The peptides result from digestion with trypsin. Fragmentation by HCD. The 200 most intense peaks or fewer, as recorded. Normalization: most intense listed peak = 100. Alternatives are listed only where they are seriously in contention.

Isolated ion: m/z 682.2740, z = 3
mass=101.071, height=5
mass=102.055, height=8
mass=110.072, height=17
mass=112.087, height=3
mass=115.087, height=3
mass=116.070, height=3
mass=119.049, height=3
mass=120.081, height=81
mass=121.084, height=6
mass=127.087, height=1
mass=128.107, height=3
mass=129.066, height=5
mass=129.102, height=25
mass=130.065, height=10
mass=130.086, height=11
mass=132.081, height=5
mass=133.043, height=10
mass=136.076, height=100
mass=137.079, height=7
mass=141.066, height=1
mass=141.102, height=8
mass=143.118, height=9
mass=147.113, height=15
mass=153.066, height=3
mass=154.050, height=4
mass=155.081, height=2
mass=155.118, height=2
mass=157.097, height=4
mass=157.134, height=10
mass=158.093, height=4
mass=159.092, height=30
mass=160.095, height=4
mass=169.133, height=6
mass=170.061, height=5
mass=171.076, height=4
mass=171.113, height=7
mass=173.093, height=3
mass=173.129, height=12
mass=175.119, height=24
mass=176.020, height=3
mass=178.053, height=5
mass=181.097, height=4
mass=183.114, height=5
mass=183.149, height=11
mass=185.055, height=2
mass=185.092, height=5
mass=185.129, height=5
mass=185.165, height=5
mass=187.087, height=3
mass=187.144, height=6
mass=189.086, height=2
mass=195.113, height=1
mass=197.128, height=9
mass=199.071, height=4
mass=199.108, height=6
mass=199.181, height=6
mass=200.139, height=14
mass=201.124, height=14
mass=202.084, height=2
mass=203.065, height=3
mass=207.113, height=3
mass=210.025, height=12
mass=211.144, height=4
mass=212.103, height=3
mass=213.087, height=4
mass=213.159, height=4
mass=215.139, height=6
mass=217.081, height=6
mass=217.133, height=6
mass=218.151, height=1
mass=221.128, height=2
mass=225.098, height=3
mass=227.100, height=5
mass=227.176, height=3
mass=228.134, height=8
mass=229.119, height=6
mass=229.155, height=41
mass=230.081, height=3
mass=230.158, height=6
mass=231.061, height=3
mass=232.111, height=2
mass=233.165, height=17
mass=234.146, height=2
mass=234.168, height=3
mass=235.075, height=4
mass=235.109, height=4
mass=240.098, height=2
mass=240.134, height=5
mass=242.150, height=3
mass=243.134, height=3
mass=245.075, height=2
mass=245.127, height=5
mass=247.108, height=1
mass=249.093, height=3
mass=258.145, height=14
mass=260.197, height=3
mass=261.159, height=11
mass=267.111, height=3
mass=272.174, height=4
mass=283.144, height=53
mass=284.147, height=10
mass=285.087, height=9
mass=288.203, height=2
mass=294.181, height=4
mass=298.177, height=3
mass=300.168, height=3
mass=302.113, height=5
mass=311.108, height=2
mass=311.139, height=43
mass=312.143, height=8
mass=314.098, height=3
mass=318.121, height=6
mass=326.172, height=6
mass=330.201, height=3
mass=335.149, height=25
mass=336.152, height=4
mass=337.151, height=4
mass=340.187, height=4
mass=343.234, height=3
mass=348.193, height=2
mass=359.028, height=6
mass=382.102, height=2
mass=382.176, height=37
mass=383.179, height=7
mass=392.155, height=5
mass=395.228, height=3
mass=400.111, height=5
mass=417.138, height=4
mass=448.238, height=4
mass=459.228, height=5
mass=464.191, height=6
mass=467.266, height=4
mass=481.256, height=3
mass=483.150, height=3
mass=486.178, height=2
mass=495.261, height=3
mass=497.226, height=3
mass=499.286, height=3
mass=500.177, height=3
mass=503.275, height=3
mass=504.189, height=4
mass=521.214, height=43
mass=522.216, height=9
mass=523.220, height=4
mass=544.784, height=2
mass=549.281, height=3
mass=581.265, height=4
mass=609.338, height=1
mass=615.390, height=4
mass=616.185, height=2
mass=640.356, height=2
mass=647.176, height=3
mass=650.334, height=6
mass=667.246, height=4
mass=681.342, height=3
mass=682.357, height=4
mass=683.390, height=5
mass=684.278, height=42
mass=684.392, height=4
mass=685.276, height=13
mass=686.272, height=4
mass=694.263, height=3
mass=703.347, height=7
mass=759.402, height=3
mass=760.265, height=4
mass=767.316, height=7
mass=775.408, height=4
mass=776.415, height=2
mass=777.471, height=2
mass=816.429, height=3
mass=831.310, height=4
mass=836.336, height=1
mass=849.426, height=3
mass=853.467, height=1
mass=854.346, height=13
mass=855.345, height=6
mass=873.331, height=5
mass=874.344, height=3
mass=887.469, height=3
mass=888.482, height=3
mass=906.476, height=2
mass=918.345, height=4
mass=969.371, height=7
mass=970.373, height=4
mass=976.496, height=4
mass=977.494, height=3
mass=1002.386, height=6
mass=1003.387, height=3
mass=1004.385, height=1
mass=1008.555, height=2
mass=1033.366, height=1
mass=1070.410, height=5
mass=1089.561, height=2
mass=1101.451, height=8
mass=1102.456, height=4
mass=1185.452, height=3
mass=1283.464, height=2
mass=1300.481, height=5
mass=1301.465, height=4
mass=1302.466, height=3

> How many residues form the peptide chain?
The peptide is 16 residues long.

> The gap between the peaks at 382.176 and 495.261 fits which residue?
Gap of 113.085 observed, consistent with residue mass 113.084 for leucine or isoleucine (L/I).

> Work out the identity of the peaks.
102.06,imm(E)
112.09,imm(R-NH3)
120.08,imm(F)
121.08,imm(F) M+1
133.04,imm(C(cam))
136.08,imm(Y)
137.08,imm(Y) M+1
157.13,AI-CO internal
158.09,y1-NH3
159.09,imm(W)
160.10,imm(W) M+1
175.12,y1
185.06,DS-H2O internal
185.13,AI internal
189.09,DT-CO internal
199.07,DT-H2O internal
203.07,DS internal
207.11,YA-CO internal
217.08,DT internal
231.06,DD internal
235.08,SM[Oxidation] internal
235.11,YA internal
272.17,IW-CO internal
283.14,a2
284.15,a2 M+1
300.17,IW internal
302.11,WD internal
311.11,M[Oxidation]Y internal
311.14,b2
312.14,b2 M+1
318.12,y2-NH3
335.15,y2
336.15,y2 M+1
348.19,YAI internal
382.18,b3
383.18,b3 M+1
417.14,WDD internal
464.19,y3
467.27,a4
495.26,b4
504.19,y4-NH3
521.21,y4
522.22,y4 M+1
523.22,y4 M+2
667.25,y5-NH3
684.28,y5
685.28,y5 M+1
767.32,y6-CH4SO
831.31,y6
854.35,y7-CH4SO
855.35,y7-CH4SO M+1
918.35,y7
969.37,y8-CH4SO
970.37,y8-CH4SO M+1
1033.37,y8
1185.45,y10-CH4SO
1300.48,y11-CH4SO

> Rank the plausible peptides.
FYAIWDDTDSM[Oxidation]YGEC[Carbamidomethyl]R
Probability: 0.99
Runners-up: nothing close